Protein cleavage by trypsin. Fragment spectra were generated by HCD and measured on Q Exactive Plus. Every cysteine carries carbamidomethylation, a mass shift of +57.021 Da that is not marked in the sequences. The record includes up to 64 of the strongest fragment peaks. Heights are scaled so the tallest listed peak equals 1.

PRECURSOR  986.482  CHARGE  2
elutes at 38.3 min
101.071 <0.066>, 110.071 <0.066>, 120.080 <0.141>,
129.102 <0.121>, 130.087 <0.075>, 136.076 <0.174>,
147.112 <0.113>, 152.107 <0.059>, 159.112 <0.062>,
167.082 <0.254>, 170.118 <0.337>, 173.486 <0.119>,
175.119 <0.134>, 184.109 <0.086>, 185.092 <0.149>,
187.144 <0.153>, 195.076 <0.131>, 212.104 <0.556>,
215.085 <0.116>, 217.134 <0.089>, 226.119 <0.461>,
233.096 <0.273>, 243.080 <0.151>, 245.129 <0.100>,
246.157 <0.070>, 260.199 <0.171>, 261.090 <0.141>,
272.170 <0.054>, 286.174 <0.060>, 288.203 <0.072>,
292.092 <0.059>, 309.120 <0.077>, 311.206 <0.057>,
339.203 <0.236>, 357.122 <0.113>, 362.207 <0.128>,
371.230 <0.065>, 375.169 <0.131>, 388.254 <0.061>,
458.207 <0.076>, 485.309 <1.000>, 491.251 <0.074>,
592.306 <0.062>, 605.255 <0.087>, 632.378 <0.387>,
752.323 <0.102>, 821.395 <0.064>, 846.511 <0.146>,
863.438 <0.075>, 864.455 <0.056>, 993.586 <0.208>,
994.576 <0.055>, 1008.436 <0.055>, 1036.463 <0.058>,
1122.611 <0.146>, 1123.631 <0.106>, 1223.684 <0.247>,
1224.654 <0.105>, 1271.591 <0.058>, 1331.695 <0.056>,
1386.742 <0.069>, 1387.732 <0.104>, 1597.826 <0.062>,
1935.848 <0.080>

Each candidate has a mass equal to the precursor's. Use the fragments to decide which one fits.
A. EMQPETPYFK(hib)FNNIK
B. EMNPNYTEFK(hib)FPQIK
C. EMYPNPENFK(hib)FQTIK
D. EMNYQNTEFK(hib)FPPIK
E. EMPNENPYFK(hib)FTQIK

EMNPNYTEFK(hib)FPQIK, listed as B. Matched b and y ions stand at 3 for A, 12 for B, 3 for C, 4 for D and 4 for E.

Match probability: 90%
Peak identities:
* 485.309 = y4
* 212.104 = int NP
* 226.119 = int PQ
* 632.378 = y5
* 233.096 = a2
* 1223.684 = y9
* 339.203 = int PQI
* 993.586 = y7
* 136.076 = imm. Y
* 260.199 = y2
* 243.080 = b2-18
* 1122.611 = y8
* 846.511 = y6
* 120.080 = imm. F
* 261.090 = b2
* 375.169 = int PNY
* 362.207 = int FK(hib)
* 129.102 = y1-18
* 357.122 = b3-18
* 147.112 = y1
* 752.323 = int PNYTEF
* 245.129 = int FP
* 217.134 = int FP-28
* 605.255 = int PNYTE
* 184.109 = int NP-28
* 130.087 = y1-17
* 491.251 = int EFK(hib)
* 1386.742 = y10
* 101.071 = imm. Q
* 371.230 = y3-17
* 1597.826 = y12
* 388.254 = y3